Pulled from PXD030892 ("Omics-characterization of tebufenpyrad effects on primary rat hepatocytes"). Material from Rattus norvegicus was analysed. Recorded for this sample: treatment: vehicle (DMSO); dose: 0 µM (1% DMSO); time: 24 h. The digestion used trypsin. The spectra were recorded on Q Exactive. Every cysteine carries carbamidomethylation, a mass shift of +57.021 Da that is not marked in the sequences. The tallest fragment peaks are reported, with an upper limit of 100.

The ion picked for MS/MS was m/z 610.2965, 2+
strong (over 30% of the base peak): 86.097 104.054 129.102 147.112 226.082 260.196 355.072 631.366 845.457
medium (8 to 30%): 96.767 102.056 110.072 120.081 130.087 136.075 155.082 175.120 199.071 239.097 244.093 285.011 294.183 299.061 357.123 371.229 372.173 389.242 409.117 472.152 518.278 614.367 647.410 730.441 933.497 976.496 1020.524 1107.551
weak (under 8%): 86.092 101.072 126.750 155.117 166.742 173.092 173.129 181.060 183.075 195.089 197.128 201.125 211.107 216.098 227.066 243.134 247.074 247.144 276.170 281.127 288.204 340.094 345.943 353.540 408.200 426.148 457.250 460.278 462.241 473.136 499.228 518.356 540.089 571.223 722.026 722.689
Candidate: ENMDVLEELK (prob. 99%)
Modifications: none
Monoisotopic mass: 1218.5802 Da
Error: -1.4 ppm
Cleavages seen: 8 of 9
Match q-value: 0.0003
Precursor neutral mass: 1218.578 Da
Residues the ladder does not order: E1-N2
What each peak is:
86.097	L/I immonium
102.056	a(1)
104.054	M immonium
129.102	y(1)-H2O
130.087	y(1)-NH3
147.112	y(1)
216.098	a(2)
226.082	b(2)-H2O
227.066	b(2)-NH3
243.134	internal-LE
244.093	b(2)
247.074	internal-MD
260.196	y(2)
357.123	b(3)-H2O
371.229	y(3)-H2O
372.173	internal-LEE
389.242	y(3)
472.152	b(4)-H2O
473.136	b(4)-NH3
518.278	y(4)
571.223	b(5)-H2O
631.366	y(5)
730.441	y(6)
845.457	y(7)
976.496	y(8)